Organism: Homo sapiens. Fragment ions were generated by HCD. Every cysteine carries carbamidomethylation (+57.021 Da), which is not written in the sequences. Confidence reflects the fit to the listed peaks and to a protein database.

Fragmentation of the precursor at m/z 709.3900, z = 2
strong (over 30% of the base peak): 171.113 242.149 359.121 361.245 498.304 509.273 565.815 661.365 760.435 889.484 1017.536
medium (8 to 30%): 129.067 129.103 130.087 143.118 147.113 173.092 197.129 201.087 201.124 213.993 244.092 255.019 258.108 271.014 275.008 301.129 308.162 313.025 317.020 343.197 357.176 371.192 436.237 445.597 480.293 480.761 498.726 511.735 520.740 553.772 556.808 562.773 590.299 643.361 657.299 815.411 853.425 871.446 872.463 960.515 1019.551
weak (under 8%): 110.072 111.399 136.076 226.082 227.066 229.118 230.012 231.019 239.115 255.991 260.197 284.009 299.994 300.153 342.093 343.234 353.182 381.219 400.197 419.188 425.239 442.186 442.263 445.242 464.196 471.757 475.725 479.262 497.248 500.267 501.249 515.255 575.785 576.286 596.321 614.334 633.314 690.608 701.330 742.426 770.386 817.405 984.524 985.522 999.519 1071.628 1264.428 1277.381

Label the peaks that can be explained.
  110.07 H immonium
  129.07 internal GA
  129.10 y1-18
  130.09 y1-17
  136.08 Y immonium
  143.12 internal LG-28
  147.11 y1
  171.11 internal LG
  173.09 internal AE-28
  201.09 internal AE
  201.12 internal EV-28
  229.12 internal EV
  239.12 internal HT
  242.15 internal LGA
  258.11 internal GAE
  260.20 y2
  300.15 internal AEV
  301.13 internal YH
  343.23 y3-18
  357.18 internal GAEV
  361.25 y3
  371.19 internal LGAE
  400.20 internal VYH
  436.24 y7-18^2+
  445.24 y7^2+
  471.76 y8-18^2+
  480.29 y4-18
  480.76 y8^2+
  498.30 y4
  500.27 y9-18^2+
  501.25 internal VYHT
  509.27 y9^2+
  556.81 y10-18^2+
  565.82 y10^2+
  643.36 y5-18
  661.37 y5
  742.43 y6-18
  760.44 y6
  889.48 y7
  960.52 y8
  999.52 y9-18
  1017.54 y9

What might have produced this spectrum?
MRLGAEVYHTLK (prob. 90%)